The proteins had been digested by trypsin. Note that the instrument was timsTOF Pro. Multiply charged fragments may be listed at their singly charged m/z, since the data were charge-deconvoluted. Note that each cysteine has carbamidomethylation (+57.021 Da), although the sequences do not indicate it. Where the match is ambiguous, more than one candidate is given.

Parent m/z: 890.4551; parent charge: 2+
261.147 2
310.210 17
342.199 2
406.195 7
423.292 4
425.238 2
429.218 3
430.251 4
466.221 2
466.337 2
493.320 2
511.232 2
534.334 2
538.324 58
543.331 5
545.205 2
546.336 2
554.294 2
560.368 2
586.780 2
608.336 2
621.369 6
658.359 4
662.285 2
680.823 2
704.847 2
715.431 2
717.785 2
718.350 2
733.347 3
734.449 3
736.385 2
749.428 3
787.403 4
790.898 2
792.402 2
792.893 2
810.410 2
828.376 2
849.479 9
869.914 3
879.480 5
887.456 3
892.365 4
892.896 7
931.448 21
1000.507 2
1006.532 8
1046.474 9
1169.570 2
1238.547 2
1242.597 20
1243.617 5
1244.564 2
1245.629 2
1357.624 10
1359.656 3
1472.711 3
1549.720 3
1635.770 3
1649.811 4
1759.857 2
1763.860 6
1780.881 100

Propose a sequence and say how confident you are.
PVILDPVDPTNNVSGDK, 90%

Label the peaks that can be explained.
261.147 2 ?
310.210 17 b3
342.199 2 ?
406.195 7 y4
423.292 4 b4
425.238 2 int LDPV
429.218 3 ?
430.251 4 ?
466.221 2 y9++
466.337 2 ?
493.320 2 ?
511.232 2 ?
534.334 2 ?
538.324 58 b5
543.331 5 ?
545.205 2 ?
546.336 2 ?
554.294 2 ?
560.368 2 ?
586.780 2 ?
608.336 2 ?
621.369 6 ?
658.359 4 ?
662.285 2 ?
680.823 2 ?
704.847 2 ?
715.431 2 ?
717.785 2 ?
718.350 2 ?
733.347 3 y7
734.449 3 b7
736.385 2 ?
749.428 3 ?
787.403 4 ?
790.898 2 ?
792.402 2 y15++
792.893 2 ?
810.410 2 ?
828.376 2 ?
849.479 9 b8
869.914 3 ?
879.480 5 ?
887.456 3 ?
892.365 4 ?
892.896 7 ?
931.448 21 y9
1000.507 2 ?
1006.532 8 ?
1046.474 9 y10
1169.570 2 ?
1238.547 2 ?
1242.597 20 y12
1243.617 5 ?
1244.564 2 ?
1245.629 2 ?
1357.624 10 y13
1359.656 3 ?
1472.711 3 ?
1549.720 3 ?
1635.770 3 ?
1649.811 4 ?
1759.857 2 ?
1763.860 6 ?
1780.881 100 ?

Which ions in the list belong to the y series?
y4, y7, y9, y10, y12, y13 and y15.

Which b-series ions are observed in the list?
b3, b4, b5, b7 and b8.

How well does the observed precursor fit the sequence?
The calculated value is m/z 890.4598, and the resulting error is -5.3 ppm.